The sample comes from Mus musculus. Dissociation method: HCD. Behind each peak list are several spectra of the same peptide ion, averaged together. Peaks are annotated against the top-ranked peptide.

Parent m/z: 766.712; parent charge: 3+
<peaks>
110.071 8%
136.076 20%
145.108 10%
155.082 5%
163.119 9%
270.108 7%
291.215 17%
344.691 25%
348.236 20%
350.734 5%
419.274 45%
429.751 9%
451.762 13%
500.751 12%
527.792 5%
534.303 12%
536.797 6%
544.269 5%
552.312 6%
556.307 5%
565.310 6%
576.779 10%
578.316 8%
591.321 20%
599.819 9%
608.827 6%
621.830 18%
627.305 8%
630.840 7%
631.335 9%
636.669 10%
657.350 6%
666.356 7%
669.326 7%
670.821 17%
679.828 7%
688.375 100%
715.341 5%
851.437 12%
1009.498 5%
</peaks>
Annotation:
| m/z | ion |
|---|---|
| 136.076 | imm Y |
| 145.108 | tag ion |
| 155.082 | internal PG |
| 270.108 | internal PGD |
| 291.215 | y1 |
| 344.691 | y6++ |
| 348.236 | y2 |
| 350.734 | b4-H3PO4++ |
| 419.274 | y3 |
| 451.762 | b6-H3PO4++ |
| 500.751 | b6++ |
| 534.303 | y4 |
| 544.269 | b7++ |
| 591.321 | y5 |
| 679.828 | b10-H2O++ |
| 688.375 | y6 |
| 715.341 | b11-H2O++ |
| 851.437 | y7 |
| 1009.498 | y9 |
Assignment: [iTRAQ4plex]-K[iTRAQ4plex]TS[Phospho]LSDSTTSAYPGDAGK[iTRAQ4plex], 65%; or [iTRAQ4plex]-K[iTRAQ4plex]T[Phospho]SLSDSTTSAYPGDAGK[iTRAQ4plex], 15%; or [iTRAQ4plex]-K[iTRAQ4plex]TSLS[Phospho]DSTTSAYPGDAGK[iTRAQ4plex], 15%
Same sequence; the site is what is uncertain.